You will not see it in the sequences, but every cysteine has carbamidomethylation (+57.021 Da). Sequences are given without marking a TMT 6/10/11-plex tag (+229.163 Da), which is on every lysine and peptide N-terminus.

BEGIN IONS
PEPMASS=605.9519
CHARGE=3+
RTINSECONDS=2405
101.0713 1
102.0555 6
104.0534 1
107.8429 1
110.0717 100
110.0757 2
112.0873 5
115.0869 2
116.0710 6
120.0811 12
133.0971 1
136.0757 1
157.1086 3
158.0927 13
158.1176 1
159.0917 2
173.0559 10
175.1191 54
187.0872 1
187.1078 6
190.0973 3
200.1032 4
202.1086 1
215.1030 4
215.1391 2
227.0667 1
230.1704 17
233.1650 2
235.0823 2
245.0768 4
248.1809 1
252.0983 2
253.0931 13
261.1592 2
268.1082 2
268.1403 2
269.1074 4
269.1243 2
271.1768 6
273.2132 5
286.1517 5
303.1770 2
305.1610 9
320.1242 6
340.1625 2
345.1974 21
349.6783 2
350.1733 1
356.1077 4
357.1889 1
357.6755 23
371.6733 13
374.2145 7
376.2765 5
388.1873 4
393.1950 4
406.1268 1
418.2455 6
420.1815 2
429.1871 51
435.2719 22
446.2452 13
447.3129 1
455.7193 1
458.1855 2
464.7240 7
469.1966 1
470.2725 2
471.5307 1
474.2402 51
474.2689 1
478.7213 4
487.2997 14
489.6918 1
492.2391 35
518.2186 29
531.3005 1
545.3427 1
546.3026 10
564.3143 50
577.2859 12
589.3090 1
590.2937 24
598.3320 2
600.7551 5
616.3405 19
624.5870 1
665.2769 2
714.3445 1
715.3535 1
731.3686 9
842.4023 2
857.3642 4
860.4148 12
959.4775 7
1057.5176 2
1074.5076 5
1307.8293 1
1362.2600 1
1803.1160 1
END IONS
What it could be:
1) DEMHDVEDELAQR | 0.99
Modifications: only the fixed ones
Formula: C71[13C]4H119N20[15N]O29S
Source protein: Gamma-adducin (Add3, Q9QYB5)
Measured neutral mass: 1814.834 Da
Residues whose order the peaks leave open: M3-H4
Identified fragments:
101.0713	imm Q
102.0555	imm E
104.0534	imm M
110.0717	imm H
112.0873	imm R-NH3
157.1086	y1-H2O
158.0927	y1-NH3
175.1191	y1
187.1078	DV-CO internal
200.1032	AQ internal
215.1030	DV internal
227.0667	ED-H2O internal
230.1704	whole tag
245.0768	ED internal
253.0931	HD internal
269.1074	MH internal
286.1517	y2-NH3
303.1770	y2
345.1974	b1
357.1889	y3-NH3
357.6755	y6-NH3++
371.6733	b4++
374.2145	y3
420.1815	b5-H2O++
429.1871	b5++
446.2452	a2
470.2725	y4-NH3
474.2402	b2
478.7213	b6++
487.2997	y4
577.2859	a3
598.3320	y5-H2O
600.7551	b8++
616.3405	y5
665.2769	b9++
714.3445	y6-NH3
731.3686	y6
842.4023	y7-H2O
857.3642	b5
860.4148	y7
959.4775	y8
1074.5076	y9

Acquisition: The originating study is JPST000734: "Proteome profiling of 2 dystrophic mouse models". Source organism: Mus musculus. Enzyme: trypsin. Setup: Q Exactive, HCD.